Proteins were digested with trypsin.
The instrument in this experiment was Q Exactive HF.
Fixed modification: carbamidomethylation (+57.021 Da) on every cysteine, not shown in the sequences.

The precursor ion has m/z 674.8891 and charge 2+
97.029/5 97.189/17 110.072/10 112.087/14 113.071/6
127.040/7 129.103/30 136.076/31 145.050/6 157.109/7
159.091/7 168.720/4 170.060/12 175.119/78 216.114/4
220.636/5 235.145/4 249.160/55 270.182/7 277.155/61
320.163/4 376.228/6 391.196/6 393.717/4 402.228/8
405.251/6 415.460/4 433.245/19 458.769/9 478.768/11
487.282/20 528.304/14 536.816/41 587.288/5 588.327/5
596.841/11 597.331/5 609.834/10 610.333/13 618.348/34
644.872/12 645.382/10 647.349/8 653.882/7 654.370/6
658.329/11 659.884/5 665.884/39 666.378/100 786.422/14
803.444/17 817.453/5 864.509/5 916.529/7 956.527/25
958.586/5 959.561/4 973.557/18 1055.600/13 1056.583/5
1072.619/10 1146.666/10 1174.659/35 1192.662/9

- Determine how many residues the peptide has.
  Residue count: 12.

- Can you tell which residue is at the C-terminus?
  Arginine, written R.

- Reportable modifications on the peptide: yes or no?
  No, none.

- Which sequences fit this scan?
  {"IYVGIKAGRSER": "99%"}

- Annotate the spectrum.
  y1 = 175.119; y3 = 391.196; y7 = 803.444; y7^2 = 402.228; y8 = 916.529; y8^2 = 458.769; y9 = 973.557; y9^2 = 487.282; y10 = 1072.619; y10^2 = 536.816; y11^2 = 618.348; b2 = 277.155; b4 = 433.245; b9 = 958.586; b11 = 1174.659; y1-H2O = 157.109; y5-NH3 = 587.288; y6-NH3 = 658.329; y7-NH3 = 786.422; y7-NH3^2 = 393.717; y9-NH3 = 956.527; y9-NH3^2 = 478.768; y10-NH3 = 1055.600; y10-NH3^2 = 528.304; y11-NH3^2 = 609.834; a2 = 249.160; a4 = 405.251; a11 = 1146.666; parent-H2O^2 = 665.884; parent-NH3^2 = 666.378; internal-VGI = 270.182; internal-YVG = 320.163; immonium R-NH3 = 112.087; immonium Y = 136.076; y11-NH3^2 isotope = 610.333

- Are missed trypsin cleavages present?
  2 left uncut: after K6 and R9.

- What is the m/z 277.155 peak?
  m/z 277.155 corresponds to b2, i.e. the first 2 residues (IY), charge 1+.

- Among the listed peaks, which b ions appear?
  b2, b4, b9 and b11.